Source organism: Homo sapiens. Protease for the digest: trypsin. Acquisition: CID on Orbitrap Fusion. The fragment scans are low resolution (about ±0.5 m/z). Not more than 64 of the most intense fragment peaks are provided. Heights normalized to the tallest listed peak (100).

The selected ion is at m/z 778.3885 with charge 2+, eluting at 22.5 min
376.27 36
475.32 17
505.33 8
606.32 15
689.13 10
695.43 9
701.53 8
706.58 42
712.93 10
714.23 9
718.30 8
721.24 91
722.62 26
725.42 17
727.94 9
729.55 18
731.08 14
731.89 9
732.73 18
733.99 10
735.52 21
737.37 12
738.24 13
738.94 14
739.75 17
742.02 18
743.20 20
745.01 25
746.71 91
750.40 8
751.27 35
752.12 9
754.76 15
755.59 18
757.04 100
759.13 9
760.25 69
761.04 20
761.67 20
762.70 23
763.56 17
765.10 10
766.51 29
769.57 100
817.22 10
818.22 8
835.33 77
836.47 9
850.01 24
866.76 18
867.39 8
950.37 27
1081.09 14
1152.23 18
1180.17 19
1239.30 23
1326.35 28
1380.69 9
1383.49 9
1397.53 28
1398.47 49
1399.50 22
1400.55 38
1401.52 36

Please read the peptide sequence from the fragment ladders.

Precursor neutral mass is 1554.762 Da (m/z 778.3885, charge state 2+).

y series, read from the C-terminus, beginning at water plus a proton (19.018):
y1 376.27: +357.25 = K(+229.16)
y2 505.33: +129.06 = E
y4 706.58: +201.25 = a gap (could be N + S, in either order)
y5 835.33: +128.75 = E
y6 950.37: +115.04 = D
y(n) 1239.30: +288.93 = a gap (could be C(+57.02) + E, in either order)
Taking the last y ion from MH+ leaves 316.47 = S with the terminal +229.16

b ladder, starting at 1.007 for a proton, read from the N-terminus:
b(n) 475.32: +474.31 = a gap (could be M + N, after taking off the terminal +229.16, in either order)
b(n) 606.32: +131.00 = M
b(n) 721.24: +114.92 = D

The complement of y 1239.30 lies 157.84 from b 475.32: a gap (could be A + S, or G + T, in either order)

Putting the steps together: (+229.16)-S<157.84>MDE<201.25>EK(+229.16). This is not a full sequence.

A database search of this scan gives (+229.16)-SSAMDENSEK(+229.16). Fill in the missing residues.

157.84: SA, 158.069 by calculation
201.25: NS, 201.075 by calculation
Its calculated mass is 1554.760 Da, and the precursor gives 1554.762.

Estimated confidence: 99%
Explained peaks: 376.27 (y1); 475.32 (b3); 505.33 (y2); 606.32 (b4); 706.58 (y4); 721.24 (b5); 769.57 (prec-18^2); 835.33 (y5); 836.47 (y5 iso1); 950.37 (y6); 1239.30 (y9)